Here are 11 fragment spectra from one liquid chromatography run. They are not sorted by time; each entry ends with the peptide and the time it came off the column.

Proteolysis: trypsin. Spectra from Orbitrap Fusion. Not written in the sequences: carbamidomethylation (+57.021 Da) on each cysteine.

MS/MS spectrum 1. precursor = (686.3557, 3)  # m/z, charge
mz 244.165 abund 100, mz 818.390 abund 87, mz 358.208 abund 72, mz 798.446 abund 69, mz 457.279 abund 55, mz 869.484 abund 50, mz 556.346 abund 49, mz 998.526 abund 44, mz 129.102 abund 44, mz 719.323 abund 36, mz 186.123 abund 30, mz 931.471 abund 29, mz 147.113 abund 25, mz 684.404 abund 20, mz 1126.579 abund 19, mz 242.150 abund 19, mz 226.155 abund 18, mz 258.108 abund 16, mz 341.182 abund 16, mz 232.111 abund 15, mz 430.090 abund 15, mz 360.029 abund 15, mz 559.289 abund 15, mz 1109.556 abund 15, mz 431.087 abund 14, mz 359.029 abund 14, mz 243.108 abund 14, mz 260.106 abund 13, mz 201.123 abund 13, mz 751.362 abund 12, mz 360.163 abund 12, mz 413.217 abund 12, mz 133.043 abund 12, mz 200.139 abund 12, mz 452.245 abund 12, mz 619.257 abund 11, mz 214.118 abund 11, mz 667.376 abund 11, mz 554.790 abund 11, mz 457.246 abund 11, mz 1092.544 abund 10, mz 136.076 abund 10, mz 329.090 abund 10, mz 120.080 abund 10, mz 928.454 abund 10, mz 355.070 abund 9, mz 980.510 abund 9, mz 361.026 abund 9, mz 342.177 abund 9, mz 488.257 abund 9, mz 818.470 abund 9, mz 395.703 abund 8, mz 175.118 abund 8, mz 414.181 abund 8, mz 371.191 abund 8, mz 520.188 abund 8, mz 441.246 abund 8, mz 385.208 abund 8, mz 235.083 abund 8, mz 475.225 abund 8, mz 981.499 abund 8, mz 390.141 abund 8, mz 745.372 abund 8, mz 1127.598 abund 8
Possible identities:
  AKDLMCVLQEANQVVNPK (99%)
Explained peaks:
244.165  y2
818.390  b7
358.208  y3
798.446  y7
457.279  y4
869.484  y8
556.346  y5
998.526  y9
129.102  y1-H2O
719.323  b6
186.123  internal VN-CO
931.471  b8
147.113  y1
684.404  y6
1126.579  y10
242.150  internal LQ
226.155  y2-H2O
258.108  internal QE
341.182  y3-NH3
232.111  internal CV-CO
559.289  b5
1109.556  y10-NH3
243.108  internal NQ
260.106  internal CV
751.362  b13++
360.163  b6++
413.217  internal ANQV
133.043  immonium C(cam)
200.139  b2
214.118  internal VN
667.376  y6-NH3
554.790  y10-H2O++
980.510  y9-H2O
342.177  internal NQV
371.191  internal LQE
520.188  internal DLMC
441.246  internal NQVV
981.499  y9-NH3
RT: 39.5 min

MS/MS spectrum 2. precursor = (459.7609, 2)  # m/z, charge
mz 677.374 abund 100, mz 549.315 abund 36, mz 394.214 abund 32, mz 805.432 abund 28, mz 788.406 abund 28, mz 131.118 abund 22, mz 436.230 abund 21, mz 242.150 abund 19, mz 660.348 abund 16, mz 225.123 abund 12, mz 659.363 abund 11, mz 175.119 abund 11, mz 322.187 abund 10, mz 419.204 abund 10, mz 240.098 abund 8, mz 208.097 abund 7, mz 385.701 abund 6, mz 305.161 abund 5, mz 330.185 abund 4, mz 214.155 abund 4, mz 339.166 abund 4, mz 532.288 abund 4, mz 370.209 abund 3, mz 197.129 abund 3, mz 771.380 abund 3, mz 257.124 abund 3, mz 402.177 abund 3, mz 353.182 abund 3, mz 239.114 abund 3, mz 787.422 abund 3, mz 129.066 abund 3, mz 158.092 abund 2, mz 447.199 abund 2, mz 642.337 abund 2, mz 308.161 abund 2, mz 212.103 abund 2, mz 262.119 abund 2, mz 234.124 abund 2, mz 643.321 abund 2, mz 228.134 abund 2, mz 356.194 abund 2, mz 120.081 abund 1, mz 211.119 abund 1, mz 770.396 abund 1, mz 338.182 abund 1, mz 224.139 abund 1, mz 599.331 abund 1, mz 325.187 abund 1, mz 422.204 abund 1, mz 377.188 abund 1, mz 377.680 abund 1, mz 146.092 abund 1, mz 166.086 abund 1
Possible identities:
  IQQLNFR (99%)
Explained peaks:
677.374  y5
549.315  y4
805.432  y6
788.406  y6-NH3
436.230  y3
242.150  b2
660.348  y5-NH3
225.123  b2-NH3
175.119  y1
322.187  y2
419.204  y3-NH3
305.161  y2-NH3
214.155  a2
532.288  y4-NH3
370.209  b3
257.124  internal QQ
353.182  b3-NH3
158.092  y1-NH3
262.119  internal NF
234.124  internal NF-CO
228.134  internal LN
356.194  internal QLN
120.081  immonium F
224.139  b2-H2O
RT: 31.3 min

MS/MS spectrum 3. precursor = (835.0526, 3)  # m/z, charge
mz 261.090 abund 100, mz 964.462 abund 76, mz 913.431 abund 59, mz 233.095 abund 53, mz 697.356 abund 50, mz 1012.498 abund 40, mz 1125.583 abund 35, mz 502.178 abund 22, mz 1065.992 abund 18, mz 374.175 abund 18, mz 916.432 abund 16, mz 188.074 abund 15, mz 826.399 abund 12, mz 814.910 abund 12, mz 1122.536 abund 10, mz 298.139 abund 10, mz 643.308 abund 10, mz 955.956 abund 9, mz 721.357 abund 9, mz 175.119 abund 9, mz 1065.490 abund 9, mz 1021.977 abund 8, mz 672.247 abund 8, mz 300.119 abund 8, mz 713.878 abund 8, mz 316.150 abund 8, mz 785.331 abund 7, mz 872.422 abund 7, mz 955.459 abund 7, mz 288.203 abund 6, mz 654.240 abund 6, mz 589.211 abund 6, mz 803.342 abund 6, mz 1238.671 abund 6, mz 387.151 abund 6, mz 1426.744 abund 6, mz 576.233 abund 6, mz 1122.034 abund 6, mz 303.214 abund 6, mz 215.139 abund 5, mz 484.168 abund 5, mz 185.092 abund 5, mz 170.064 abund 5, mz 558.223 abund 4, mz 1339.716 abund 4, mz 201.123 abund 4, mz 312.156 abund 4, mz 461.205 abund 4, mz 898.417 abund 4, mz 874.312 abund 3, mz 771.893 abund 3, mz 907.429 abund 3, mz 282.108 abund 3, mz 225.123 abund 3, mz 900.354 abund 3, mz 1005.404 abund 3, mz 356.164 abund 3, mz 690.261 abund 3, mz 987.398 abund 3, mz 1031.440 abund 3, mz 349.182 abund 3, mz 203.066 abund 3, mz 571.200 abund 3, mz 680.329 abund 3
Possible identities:
  MELSDPSDSDSTILVSEPCHKR (99%)
Explained peaks:
261.090  b2
964.462  y17++
913.431  y7
233.095  a2
697.356  y5
1012.498  y8
1125.583  y9
502.178  internal PSDSD
1065.992  y19++ isotope
374.175  b3
826.399  y6
814.910  y14++
1122.536  y20++ isotope
298.139  internal LSD-H2O
955.956  y17-NH3++
175.119  y1
1065.490  y19++
1021.977  y18++
300.119  internal SDP
713.878  y12++
316.150  internal LSD
872.422  y15++
955.459  y17-H2O++
589.211  internal PSDSDS
1238.671  y10
387.151  internal SDPS
1426.744  y12
576.233  b5
1122.034  y20++
303.214  y2
215.139  internal TI
185.092  internal PS
558.223  b5-H2O
1339.716  y11
201.123  internal LS
461.205  b4
907.429  y16-NH3++
282.108  internal SDP-H2O
356.164  b3-H2O
349.182  y5++
203.066  internal SD
680.329  y5-NH3
RT: 32.0 min

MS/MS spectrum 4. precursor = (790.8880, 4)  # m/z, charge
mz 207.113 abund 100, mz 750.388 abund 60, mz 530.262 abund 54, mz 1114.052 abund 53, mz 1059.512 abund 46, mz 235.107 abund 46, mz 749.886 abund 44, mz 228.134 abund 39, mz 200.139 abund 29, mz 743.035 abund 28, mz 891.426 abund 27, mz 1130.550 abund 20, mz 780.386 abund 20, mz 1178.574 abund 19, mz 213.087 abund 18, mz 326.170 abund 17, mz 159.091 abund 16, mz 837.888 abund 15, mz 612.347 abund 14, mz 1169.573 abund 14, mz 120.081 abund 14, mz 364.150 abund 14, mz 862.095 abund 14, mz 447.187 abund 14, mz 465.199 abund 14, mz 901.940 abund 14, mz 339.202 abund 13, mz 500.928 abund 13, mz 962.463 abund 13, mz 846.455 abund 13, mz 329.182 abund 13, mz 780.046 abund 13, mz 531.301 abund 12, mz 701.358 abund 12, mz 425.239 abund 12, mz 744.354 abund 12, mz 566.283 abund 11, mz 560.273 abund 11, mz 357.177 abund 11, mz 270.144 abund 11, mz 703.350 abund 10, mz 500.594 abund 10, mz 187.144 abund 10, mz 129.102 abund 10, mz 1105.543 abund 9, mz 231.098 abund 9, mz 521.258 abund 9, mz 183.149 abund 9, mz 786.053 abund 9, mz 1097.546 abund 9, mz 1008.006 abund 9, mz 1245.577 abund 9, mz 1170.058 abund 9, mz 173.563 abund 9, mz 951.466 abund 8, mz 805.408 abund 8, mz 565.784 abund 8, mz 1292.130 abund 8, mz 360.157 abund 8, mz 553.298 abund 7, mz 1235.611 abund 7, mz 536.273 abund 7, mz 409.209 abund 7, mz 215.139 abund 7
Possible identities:
  SFETLNIEPDIVKTEQADAPATSGDNNRK (99%)
Explained peaks:
207.113  a2
530.262  y10++
1114.052  y21++
1059.512  y10
235.107  b2
228.134  internal LN
200.139  internal LN-CO
743.035  y21+++
891.426  y8
1130.550  y11
1178.574  y22++
213.087  internal PD
326.170  internal PDI
837.888  y16++
1169.573  y22-H2O++
120.081  immonium F
364.150  b3
447.187  b4-H2O
465.199  b4
901.940  y17++
962.463  y9
329.182  internal TLN
531.301  y4
425.239  internal PDIV
560.273  b5-H2O
357.177  internal NIE
270.144  internal PAT
703.350  y6
187.144  internal TL-CO
129.102  y1-H2O
1105.543  y21-NH3++
231.098  internal ET
521.258  y10-H2O++
786.053  y22+++
1008.006  y19++
1245.577  y12
1170.058  y22-NH3++
951.466  y18++
805.408  b7
565.784  y11++
1292.130  y24++
215.139  internal TL
RT: 35.6 min

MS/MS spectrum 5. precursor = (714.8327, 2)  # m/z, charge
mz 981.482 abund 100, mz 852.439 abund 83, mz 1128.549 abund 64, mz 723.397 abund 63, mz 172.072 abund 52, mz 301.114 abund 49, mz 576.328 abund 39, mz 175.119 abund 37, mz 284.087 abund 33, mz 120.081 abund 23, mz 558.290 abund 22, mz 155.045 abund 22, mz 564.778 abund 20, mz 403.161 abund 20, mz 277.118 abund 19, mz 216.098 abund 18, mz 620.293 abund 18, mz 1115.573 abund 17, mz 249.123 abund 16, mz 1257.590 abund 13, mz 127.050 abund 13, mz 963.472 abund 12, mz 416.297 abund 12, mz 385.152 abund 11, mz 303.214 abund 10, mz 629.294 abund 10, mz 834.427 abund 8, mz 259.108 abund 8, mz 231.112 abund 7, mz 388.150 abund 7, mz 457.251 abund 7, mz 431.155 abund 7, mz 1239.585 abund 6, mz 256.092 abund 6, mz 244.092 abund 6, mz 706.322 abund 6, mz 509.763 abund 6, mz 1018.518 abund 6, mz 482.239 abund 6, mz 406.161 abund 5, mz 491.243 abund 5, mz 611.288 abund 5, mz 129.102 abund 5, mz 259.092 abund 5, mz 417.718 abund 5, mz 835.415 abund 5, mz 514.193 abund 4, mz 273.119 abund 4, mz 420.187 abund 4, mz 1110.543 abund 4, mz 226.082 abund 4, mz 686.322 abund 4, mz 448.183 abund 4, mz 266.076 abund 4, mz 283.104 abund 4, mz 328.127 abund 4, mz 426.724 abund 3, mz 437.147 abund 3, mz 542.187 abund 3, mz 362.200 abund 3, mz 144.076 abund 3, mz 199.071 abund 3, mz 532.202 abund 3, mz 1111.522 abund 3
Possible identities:
  GNEFEEFCLKR (99%)
Explained peaks:
981.482  y7
852.439  y6
1128.549  y8
723.397  y5
172.072  b2
301.114  b3
576.328  y4
175.119  y1
284.087  b3-NH3
120.081  immonium F
155.045  b2-NH3
564.778  y8++
277.118  internal EF
216.098  internal NE-CO
620.293  y9-H2O++
249.123  internal EF-CO
1257.590  y9
963.472  y7-H2O
416.297  y3
303.214  y2
629.294  y9++
834.427  y6-H2O
259.108  internal EF-H2O
388.150  internal EFE-H2O
431.155  b4-NH3
1239.585  y9-H2O
244.092  internal NE
706.322  precursor-NH3++
482.239  y7-H2O++
406.161  internal EFE
491.243  y7++
259.092  internal EE
417.718  y6-H2O++
835.415  y6-NH3
273.119  a3
420.187  a4
1110.543  y8-H2O
226.082  internal NE-H2O
686.322  y10++
448.183  b4
283.104  b3-H2O
426.724  y6++
437.147  internal EFC
362.200  y5++
144.076  a2
1111.522  y8-NH3
RT: 33.1 min

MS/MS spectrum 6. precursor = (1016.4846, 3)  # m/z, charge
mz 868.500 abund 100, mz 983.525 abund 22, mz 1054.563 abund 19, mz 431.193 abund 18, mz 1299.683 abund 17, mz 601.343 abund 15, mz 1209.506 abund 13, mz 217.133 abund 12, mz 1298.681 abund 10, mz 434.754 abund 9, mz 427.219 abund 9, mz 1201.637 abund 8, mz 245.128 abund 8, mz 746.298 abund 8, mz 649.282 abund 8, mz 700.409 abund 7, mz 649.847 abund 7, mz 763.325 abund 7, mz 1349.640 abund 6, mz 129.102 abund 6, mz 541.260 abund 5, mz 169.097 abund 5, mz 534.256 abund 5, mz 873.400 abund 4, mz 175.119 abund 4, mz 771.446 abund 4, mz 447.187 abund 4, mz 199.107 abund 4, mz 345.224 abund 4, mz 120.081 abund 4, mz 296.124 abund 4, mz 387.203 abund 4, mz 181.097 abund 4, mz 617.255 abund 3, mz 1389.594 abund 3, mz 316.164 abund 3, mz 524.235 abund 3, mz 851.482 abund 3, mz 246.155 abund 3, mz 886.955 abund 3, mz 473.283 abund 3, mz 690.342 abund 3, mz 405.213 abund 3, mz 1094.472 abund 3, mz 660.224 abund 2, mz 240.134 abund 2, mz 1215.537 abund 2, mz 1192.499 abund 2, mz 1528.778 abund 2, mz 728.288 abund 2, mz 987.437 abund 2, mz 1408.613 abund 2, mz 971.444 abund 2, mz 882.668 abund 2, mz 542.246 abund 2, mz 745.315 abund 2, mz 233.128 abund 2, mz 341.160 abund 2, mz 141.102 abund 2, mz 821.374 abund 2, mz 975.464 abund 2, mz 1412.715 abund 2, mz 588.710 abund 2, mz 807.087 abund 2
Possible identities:
  (ac)-SKFEDNPFSDPTIDNPFADPAVQQVAR (99%)
Explained peaks:
868.500  y8
983.525  y9
1054.563  y10
431.193  internal PFAD
601.343  y5
1209.506  b10
217.133  internal PF-CO
1298.681  y12
434.754  y8++
427.219  internal DPTI
1201.637  y11
245.128  internal PF
746.298  b6-NH3
649.282  b5
700.409  y6
649.847  y12++
763.325  b6
541.260  internal PTIDN
169.097  internal PA
534.256  b4
175.119  y1
771.446  y7
447.187  internal PFSD
199.107  internal PT
345.224  y3
120.081  immonium F
387.203  b3-H2O
181.097  internal PT-H2O
1389.594  b12-H2O
316.164  internal PFA
246.155  y2
473.283  y4
405.213  b3
1094.472  b9
240.134  b2-H2O
1215.537  b22-NH3++
745.315  b6-H2O
141.102  internal PA-CO
1412.715  y13
RT: 42.6 min

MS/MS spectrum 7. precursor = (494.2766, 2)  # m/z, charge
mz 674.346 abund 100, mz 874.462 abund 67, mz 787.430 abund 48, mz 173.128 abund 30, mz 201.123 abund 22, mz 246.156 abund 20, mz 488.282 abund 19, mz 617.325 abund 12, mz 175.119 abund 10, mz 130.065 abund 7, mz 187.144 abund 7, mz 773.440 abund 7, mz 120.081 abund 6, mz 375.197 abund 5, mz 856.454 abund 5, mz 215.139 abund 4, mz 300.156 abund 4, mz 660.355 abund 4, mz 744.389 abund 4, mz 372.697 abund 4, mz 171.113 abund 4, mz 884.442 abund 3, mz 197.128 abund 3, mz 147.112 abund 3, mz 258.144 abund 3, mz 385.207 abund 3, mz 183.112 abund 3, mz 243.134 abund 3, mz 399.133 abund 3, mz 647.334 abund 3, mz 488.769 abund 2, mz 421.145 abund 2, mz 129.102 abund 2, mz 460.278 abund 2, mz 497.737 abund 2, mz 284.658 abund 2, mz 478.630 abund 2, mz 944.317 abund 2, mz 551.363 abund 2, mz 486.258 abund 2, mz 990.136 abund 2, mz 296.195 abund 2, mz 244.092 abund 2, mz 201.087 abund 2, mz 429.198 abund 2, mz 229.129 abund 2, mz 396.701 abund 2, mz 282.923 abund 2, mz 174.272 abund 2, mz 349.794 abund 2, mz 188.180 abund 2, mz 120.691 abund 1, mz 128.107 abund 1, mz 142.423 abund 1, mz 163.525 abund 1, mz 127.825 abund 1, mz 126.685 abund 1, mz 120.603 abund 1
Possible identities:
  ISIGELEAR (99%)
Explained peaks:
674.346  y6
874.462  y8
787.430  y7
173.128  a2
201.123  b2
246.156  y2
488.282  y4
617.325  y5
175.119  y1
375.197  y3
856.454  y8-H2O
215.139  internal EL-CO
300.156  internal IGE
171.113  internal IG
258.144  internal SIG
183.112  b2-H2O
243.134  internal EL
296.195  b3-H2O
201.087  internal EA
429.198  internal GELE
229.129  y2-NH3
RT: 34.5 min

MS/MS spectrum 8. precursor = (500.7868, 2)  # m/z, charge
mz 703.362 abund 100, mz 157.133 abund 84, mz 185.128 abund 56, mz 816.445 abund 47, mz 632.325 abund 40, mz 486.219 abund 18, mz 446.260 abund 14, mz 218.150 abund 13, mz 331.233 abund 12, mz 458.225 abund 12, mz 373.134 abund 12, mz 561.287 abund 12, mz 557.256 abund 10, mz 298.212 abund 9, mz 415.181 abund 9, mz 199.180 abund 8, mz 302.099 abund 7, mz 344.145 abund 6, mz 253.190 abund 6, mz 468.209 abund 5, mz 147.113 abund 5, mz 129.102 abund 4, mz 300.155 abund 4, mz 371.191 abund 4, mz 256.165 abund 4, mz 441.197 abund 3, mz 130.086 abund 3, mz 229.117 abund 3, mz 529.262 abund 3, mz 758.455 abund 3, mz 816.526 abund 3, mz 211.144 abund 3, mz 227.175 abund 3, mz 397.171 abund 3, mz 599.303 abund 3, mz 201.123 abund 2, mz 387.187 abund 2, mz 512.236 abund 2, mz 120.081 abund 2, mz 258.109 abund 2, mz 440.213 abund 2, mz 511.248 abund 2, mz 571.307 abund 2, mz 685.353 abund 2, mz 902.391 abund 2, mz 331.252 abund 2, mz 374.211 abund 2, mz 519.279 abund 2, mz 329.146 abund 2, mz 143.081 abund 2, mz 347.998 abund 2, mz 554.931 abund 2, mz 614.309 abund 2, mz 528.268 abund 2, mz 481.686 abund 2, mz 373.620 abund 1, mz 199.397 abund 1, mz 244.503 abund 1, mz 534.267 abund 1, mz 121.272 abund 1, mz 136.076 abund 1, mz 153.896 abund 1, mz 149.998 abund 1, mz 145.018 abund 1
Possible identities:
  ALIAADDLAK (99%)
Explained peaks:
703.362  y7
157.133  a2
185.128  b2
816.445  y8
632.325  y6
446.260  y4
218.150  y2
331.233  y3
373.134  internal AADD
561.287  y5
298.212  b3
415.181  internal ADDL
199.180  internal LI-CO
302.099  internal ADD
344.145  internal DDL
147.113  y1
129.102  y1-H2O
300.155  internal DLA
371.191  internal IAAD
256.165  internal IAA
130.086  y1-NH3
229.117  internal DL
227.175  internal LI
201.123  y2-NH3
258.109  internal AAD
685.353  y7-H2O
143.081  internal AA
614.309  y6-H2O
RT: 33.0 min

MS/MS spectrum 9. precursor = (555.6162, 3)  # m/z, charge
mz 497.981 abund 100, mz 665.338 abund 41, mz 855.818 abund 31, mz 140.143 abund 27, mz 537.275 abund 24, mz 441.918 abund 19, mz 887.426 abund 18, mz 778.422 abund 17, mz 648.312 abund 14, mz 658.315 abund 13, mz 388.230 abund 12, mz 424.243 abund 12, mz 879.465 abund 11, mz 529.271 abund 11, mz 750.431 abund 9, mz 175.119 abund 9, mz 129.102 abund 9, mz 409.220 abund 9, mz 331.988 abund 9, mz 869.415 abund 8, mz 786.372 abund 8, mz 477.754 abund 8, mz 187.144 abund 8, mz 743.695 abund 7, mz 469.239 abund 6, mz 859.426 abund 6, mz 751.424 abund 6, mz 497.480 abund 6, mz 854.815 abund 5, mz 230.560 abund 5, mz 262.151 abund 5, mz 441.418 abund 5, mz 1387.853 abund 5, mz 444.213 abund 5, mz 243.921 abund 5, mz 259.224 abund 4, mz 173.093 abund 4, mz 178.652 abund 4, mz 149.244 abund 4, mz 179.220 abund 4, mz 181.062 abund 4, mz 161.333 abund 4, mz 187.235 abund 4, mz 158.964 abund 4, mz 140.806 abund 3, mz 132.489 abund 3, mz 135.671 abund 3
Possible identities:
  SRLGDEQTLQQFSR (99%)
Explained peaks:
665.338  y5
537.275  y4
887.426  b8
778.422  y6
648.312  y5-NH3
658.315  b6
879.465  y7
529.271  b5
175.119  y1
409.220  y3
869.415  b8-H2O
786.372  b7
859.426  a8
262.151  y2
444.213  b8++
RT: 30.9 min

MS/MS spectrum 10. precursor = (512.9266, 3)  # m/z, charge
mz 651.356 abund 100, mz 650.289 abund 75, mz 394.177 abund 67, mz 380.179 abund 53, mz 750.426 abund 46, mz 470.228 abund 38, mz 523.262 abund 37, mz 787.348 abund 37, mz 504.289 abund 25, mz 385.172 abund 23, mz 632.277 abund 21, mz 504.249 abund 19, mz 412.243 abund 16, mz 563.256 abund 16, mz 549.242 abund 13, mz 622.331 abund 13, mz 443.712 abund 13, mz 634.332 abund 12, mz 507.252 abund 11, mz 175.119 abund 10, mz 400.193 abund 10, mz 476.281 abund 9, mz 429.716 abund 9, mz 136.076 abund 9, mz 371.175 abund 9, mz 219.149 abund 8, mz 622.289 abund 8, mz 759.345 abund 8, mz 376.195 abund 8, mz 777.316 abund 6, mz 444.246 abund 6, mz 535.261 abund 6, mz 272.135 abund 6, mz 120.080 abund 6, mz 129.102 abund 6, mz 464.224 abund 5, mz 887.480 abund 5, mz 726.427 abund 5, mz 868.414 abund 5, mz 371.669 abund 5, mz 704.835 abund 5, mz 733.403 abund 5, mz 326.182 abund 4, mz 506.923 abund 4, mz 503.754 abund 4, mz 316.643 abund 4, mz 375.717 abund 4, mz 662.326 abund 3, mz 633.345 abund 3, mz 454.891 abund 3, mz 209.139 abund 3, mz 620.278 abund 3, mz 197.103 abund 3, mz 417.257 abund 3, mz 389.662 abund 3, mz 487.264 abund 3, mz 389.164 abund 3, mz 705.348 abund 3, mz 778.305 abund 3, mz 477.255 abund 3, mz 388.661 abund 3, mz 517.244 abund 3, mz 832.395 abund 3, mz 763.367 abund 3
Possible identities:
  RDQYSHVFSNRK (99%)
Explained peaks:
651.356  y5
650.289  b5
394.177  b6++
750.426  y6
787.348  b6
504.289  y4
385.172  b6-H2O++
632.277  b5-H2O
563.256  b4
443.712  b7++
634.332  y5-NH3
507.252  precursor-NH3+++
400.193  b3
136.076  immonium Y
622.289  a5
444.246  y7++
535.261  a4
272.135  b2
120.080  immonium F
129.102  y1-H2O
887.480  y7
868.414  b7-H2O
733.403  y6-NH3
326.182  y5++
506.923  precursor-H2O+++
316.643  b5-H2O++
375.717  y6++
633.345  y5-H2O
417.257  y3
487.264  y4-NH3
517.244  b8++
RT: 24.0 min

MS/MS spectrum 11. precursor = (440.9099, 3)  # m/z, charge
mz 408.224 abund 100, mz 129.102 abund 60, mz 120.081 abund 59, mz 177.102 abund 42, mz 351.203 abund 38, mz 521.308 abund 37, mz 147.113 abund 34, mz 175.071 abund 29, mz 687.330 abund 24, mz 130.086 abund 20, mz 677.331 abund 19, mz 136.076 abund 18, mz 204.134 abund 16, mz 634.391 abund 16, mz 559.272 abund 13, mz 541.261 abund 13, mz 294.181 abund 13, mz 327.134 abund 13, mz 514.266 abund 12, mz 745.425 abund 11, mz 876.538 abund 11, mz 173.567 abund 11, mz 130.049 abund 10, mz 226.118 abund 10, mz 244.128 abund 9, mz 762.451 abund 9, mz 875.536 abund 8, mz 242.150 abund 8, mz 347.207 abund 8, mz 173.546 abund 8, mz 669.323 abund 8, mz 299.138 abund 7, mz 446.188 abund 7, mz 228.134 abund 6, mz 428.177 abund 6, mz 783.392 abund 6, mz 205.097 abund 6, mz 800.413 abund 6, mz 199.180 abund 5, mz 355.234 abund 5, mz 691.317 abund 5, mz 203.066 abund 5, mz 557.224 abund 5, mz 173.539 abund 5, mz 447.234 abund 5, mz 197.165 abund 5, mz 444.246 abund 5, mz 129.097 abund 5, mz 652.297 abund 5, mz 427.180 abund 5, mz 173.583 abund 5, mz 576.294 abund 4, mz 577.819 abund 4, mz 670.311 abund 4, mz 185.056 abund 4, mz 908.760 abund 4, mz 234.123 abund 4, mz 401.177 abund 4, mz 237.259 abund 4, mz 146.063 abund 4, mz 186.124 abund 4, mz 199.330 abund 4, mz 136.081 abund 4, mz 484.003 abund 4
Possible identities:
  DSDKLQLIGGFK (99%)
Explained peaks:
408.224  y4
129.102  y1-H2O
120.081  immonium F
177.102  internal GF-CO
351.203  y3
521.308  y5
147.113  y1
175.071  a2
687.330  b6
130.086  y1-NH3
634.391  y6
559.272  b5
541.261  b5-H2O
294.181  y2
745.425  y7-NH3
244.128  internal DK
762.451  y7
875.536  y8
242.150  internal LQ
669.323  b6-H2O
446.188  b4
228.134  internal IGG
428.177  b4-H2O
783.392  b7-NH3
205.097  internal GF
800.413  b7
355.234  internal LQL
203.066  b2
444.246  internal SDKL
185.056  b2-H2O
RT: 35.8 min